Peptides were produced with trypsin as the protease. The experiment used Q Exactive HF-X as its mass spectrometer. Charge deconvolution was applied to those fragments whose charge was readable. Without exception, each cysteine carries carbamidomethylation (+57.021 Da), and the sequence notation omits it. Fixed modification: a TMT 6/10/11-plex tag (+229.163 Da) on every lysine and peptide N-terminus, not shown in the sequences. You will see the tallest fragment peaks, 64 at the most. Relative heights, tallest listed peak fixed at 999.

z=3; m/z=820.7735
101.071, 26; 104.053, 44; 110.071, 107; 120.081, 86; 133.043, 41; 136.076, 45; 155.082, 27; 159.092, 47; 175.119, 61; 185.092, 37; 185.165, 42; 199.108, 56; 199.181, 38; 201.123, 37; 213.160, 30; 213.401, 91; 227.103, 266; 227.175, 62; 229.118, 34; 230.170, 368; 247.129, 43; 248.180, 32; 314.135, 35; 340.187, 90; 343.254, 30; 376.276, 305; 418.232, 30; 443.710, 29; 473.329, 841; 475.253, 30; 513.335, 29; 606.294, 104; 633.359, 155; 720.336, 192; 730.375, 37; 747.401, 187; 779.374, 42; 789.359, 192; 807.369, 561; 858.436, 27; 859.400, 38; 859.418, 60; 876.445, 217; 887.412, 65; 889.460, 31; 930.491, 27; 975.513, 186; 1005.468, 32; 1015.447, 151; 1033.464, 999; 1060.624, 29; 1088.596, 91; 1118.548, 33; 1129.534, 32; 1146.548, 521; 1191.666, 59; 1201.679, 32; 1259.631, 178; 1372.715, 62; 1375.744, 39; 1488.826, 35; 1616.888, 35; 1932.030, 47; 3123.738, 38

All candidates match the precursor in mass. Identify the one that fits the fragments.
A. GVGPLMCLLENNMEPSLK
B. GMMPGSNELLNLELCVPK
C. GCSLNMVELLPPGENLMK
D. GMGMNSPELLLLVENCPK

Option D. The counts of b and y ions that match are 1 for A, 7 for B, 1 for C and 17 for D.

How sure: secure, 99%
What each peak is: 104.053 is imm. M | 133.043 is imm. C(cam) | 185.092 is internal SP | 185.165 is internal LV-CO | 199.108 is internal PE-CO | 199.181 is internal LL-CO | 201.123 is internal VE-CO | 213.160 is internal LV | 227.103 is internal PE | 227.175 is internal LL | 229.118 is internal VE | 230.170 is intact tag | 314.135 is internal SPE | 340.187 is internal PEL | 376.276 is y1 | 418.232 is b2 | 473.329 is y2 | 475.253 is b3 | 606.294 is b4 | 633.359 is y3 | 720.336 is b5 | 730.375 is y4-NH3 | 747.401 is y4 | 779.374 is a6 | 789.359 is b6-H2O | 807.369 is b6 | 858.436 is y5-H2O | 859.418 is y5-NH3 | 876.445 is y5 | 975.513 is y6 | 1005.468 is a8 | 1015.447 is b8-H2O | 1033.464 is b8 | 1088.596 is y7 | 1118.548 is a9 | 1146.548 is b9 | 1201.679 is y8 | 1259.631 is b10 | 1372.715 is b11